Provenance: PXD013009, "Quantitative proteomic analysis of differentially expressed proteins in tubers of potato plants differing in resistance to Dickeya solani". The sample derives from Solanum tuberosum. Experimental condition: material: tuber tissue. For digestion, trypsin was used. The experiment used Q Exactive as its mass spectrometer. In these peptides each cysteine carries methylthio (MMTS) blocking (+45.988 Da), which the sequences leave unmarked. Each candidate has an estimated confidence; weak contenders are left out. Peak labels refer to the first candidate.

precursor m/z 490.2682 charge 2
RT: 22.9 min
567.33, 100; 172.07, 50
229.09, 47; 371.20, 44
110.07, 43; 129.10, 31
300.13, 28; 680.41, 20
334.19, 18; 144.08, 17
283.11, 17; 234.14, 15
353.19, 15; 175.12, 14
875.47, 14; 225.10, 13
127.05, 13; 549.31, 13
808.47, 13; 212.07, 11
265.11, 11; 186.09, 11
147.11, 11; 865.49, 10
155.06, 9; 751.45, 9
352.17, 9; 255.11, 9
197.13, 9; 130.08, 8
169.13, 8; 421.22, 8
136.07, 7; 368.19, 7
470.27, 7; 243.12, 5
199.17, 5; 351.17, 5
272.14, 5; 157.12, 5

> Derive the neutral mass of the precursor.
It is 978.522 Da, since (m/z − 1.00728) × 2 gives that value.

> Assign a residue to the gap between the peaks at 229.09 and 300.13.
The residue mass of alanine (A) is 71.04, which matches the gap of 71.04.

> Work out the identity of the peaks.
y1	147.11
y2	234.14
y3	371.20
y4	470.27
y5	567.33
y6	680.41
y7	751.45
y8	808.47
y9	865.49
b2	172.07
b3	229.09
b4	300.13
y1-H2O	129.10
y3-H2O	353.19
y5-H2O	549.31
b3-NH3	212.07
b4-NH3	283.11
a2	144.08
internal PV	197.13
internal HS	225.10
internal PVH	334.19
internal PVHS	421.22
H immonium	110.07

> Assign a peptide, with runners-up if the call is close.
NGGALPVHSK (very high, 99%)